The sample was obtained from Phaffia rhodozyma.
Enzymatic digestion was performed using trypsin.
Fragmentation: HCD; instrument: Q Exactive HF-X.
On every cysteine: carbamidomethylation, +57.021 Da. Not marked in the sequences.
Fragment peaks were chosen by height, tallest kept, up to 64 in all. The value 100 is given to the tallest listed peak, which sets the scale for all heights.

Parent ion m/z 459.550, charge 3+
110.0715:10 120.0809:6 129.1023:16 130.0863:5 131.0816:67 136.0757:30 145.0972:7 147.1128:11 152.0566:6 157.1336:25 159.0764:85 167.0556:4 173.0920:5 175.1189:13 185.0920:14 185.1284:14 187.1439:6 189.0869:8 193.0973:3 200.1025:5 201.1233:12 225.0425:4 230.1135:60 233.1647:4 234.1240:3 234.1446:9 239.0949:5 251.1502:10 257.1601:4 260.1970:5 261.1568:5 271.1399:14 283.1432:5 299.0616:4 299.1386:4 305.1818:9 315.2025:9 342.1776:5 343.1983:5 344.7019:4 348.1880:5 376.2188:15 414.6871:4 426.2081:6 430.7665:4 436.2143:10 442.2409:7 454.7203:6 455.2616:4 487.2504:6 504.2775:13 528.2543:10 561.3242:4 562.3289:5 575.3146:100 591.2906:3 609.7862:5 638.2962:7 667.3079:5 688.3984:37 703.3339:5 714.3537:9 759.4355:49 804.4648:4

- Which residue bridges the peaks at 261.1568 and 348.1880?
  Observed difference: 87.0312. Matching residue: serine (S). Residue mass: 87.0320.

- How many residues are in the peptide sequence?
  Residue count: 13.

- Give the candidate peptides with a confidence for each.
  1. TGYFGHSAAHSNK (0.99)

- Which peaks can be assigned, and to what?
  110.0715 -> imm H, 120.0809 -> imm F, 129.1023 -> y(1)-H2O, 130.0863 -> y(1)-NH3, 131.0816 -> y(2)(2+), 136.0757 -> imm Y, 147.1128 -> y(1), 159.0764 -> b(2), 230.1135 -> internal SAA, 234.1240 -> y(4)-H2O(2+), 261.1568 -> y(2), 348.1880 -> y(3), 426.2081 -> y(8)(2+), 454.7203 -> y(9)(2+), 528.2543 -> y(10)(2+), 609.7862 -> y(11)(2+), 638.2962 -> y(12)(2+), 714.3537 -> y(7)

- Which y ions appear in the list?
  y1, y2, y3, y7, y8, y9, y10, y11 and y12.

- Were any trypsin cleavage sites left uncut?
  Missed cleavages: none.

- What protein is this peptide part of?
  non-specific serine/threonine protein kinase (A0A0F7SKB4), residues 175 to 187.

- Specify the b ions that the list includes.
  b2.